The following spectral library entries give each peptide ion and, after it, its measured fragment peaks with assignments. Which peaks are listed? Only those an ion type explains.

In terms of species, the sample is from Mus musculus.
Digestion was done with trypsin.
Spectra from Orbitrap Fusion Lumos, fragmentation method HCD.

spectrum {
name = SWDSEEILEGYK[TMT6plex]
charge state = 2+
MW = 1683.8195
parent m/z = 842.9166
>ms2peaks
159.092; 13 (W immonium) / 189.087; 3 (SE-CO internal) / 199.071; 5 (SE-H2O internal) / 203.066; 6 (DS internal)
215.139; 3 (EI-CO internal) / 217.082; 12 (SE internal) / 230.170; 25 (whole tag) / 241.082; 4 (EE-H2O internal)
243.134; 5 (EI internal) / 246.124; 34 (a2+) / 256.108; 2 (b2-H2O+) / 259.092; 10 (EE internal)
274.119; 29 (b2+) / 302.113; 7 (WD internal) / 314.098; 13 (DSE-H2O internal) / 328.114; 6 (SEE-H2O internal)
332.109; 5 (DSE internal) / 346.124; 14 (SEE internal) / 354.166; 2 (EEI-H2O internal) / 371.135; 4 (b3-H2O+)
372.176; 2 (EEI internal) / 376.276; 44 (y1+) / 389.146; 19 (b3+) / 458.167; 5 (b4-H2O+)
459.208; 2 (SEEI internal) / 461.152; 13 (DSEE internal) / 476.178; 4 (b4+) / 518.188; 2 (WDSE internal)
539.339; 23 (y2+) / 587.210; 6 (b5-H2O+) / 596.360; 100 (y3+) / 605.220; 3 (b5+)
707.392; 14 (y4-H2O+) / 716.252; 9 (b6-H2O+) / 725.403; 71 (y4+) / 734.263; 5 (b6+)
838.487; 87 (y5+) / 951.570; 30 (y6+) / 1062.601; 6 (y7-H2O+) / 1080.613; 20 (y7+)
1209.655; 6 (y8+) / 1296.686; 6 (y9+) / 1411.713; 7 (y10+)
}
Match probability: 0.99

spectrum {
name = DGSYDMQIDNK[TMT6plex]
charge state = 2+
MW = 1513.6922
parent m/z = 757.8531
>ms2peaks
136.076; 58 (Y immonium) / 173.056; 15 (b2+) / 219.080; 8 (DM-CO internal) / 223.108; 14 (SY-CO internal)
230.170; 70 (whole tag) / 232.093; 12 (a3+) / 242.077; 14 (b3-H2O+) / 247.075; 6 (DM internal)
251.103; 7 (SY internal) / 260.088; 25 (b3+) / 260.106; 9 (MQ internal) / 279.098; 19 (YD internal)
366.130; 17 (SYD internal) / 375.134; 4 (DMQ internal) / 376.276; 41 (y1+) / 405.141; 9 (b4-H2O+)
423.151; 5 (b4+) / 473.292; 10 (y2-NH3+) / 490.319; 93 (y2+) / 520.168; 10 (b5-H2O+)
538.178; 11 (b5+) / 588.319; 9 (y3-NH3+) / 605.346; 100 (y3+) / 718.430; 86 (y4+)
828.479; 8 (y5-H2O+) / 829.462; 34 (y5-NH3+) / 846.488; 38 (y5+) / 960.502; 5 (y6-NH3+)
977.529; 25 (y6+) / 1075.531; 6 (y7-NH3+) / 1092.556; 22 (y7+)
}
Match probability: 0.99

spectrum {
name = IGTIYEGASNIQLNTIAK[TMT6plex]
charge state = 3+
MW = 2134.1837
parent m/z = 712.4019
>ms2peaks
136.076; 6 (Y immonium) / 143.118; 26 (a2+) / 171.113; 21 (b2+) / 187.144; 9 (TI-CO internal)
197.128; 4 (TI-H2O internal) / 198.087; 4 (NT-H2O internal) / 202.082; 6 (SN internal) / 215.139; 4 (TI internal)
216.098; 5 (NT internal) / 228.134; 8 (NI internal) / 230.170; 27 (whole tag) / 242.150; 5 (IQ internal)
254.150; 37 (b3-H2O+) / 272.161; 29 (b3+) / 293.113; 5 (YE internal) / 311.172; 5 (LNT-H2O internal)
315.167; 5 (SNI internal) / 329.182; 4 (LNT internal) / 350.135; 6 (YEG internal) / 356.195; 4 (NIQ internal)
376.276; 92 (y1+) / 443.225; 7 (SNIQ internal) / 447.313; 100 (y2+) / 560.397; 32 (y3+)
643.435; 4 (y4-H2O+) / 661.445; 21 (y4+) / 757.477; 12 (y5-H2O+) / 758.463; 10 (y5-NH3+)
775.488; 24 (y5+) / 870.560; 6 (y6-H2O+) / 871.546; 7 (y6-NH3+) / 888.572; 12 (y6+)
988.474; 7 (b10-H2O+) / 998.620; 4 (y7-H2O+) / 999.604; 5 (y7-NH3+) / 1006.484; 6 (b10+)
1119.568; 5 (b11+)
}
Match probability: 0.99

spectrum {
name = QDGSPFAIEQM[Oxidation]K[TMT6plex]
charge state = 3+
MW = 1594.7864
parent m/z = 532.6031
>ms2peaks
120.081; 16 (F immonium) / 227.066; 8 (b2-NH3+) / 230.160; 12 (y2-CH4SO++) / 230.170; 33 (whole tag)
244.093; 6 (b2+) / 262.156; 6 (y2++) / 316.166; 36 (PFA internal) / 370.136; 16 (b4-H2O+)
371.120; 8 (b4-NH3+) / 376.276; 100 (y1+) / 388.147; 14 (b4+) / 459.313; 64 (y2-CH4SO+)
467.188; 6 (b5-H2O+) / 485.199; 11 (b5+) / 523.311; 37 (y2+) / 587.372; 53 (y3-CH4SO+)
614.257; 18 (b6-H2O+) / 615.241; 9 (b6-NH3+) / 632.268; 13 (b6+) / 634.343; 13 (y3-NH3+)
651.370; 27 (y3+) / 685.294; 34 (b7-H2O+) / 686.281; 6 (b7-NH3+) / 703.304; 21 (b7+)
716.414; 54 (y4-CH4SO+) / 762.401; 10 (y4-H2O+) / 780.412; 21 (y4+) / 829.497; 10 (y5-CH4SO+)
900.535; 6 (y6-CH4SO+)
}
Match probability: 0.99

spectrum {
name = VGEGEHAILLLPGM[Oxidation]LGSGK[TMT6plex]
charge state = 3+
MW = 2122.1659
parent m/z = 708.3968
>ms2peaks
155.081; 19 (PG internal) / 230.170; 19 (whole tag) / 302.117; 37 (PGM[Oxidation] internal) / 376.276; 32 (y1+)
415.201; 5 (LPGM[Oxidation] internal) / 433.297; 30 (y2+) / 464.277; 10 (y8-CH4SO++) / 496.276; 9 (y8++)
520.329; 33 (y3+) / 559.340; 6 (y4-H2O+) / 577.351; 100 (y4+) / 581.268; 7 (a6+)
609.263; 10 (b6+) / 652.305; 11 (a7+) / 680.300; 41 (b7+) / 690.435; 40 (y5+)
765.389; 13 (a8+) / 773.471; 6 (y6-CH4SO+) / 793.384; 42 (b8+) / 830.493; 15 (y7-CH4SO+)
878.472; 5 (a9+) / 894.491; 6 (y7+) / 906.468; 48 (b9+) / 927.546; 18 (y8-CH4SO+)
991.551; 6 (y8+) / 992.552; 7 (y8+ 13C) / 1019.552; 32 (b10+) / 1020.554; 32 (b10+ 13C)
1132.635; 10 (b11+)
}
Match probability: 0.95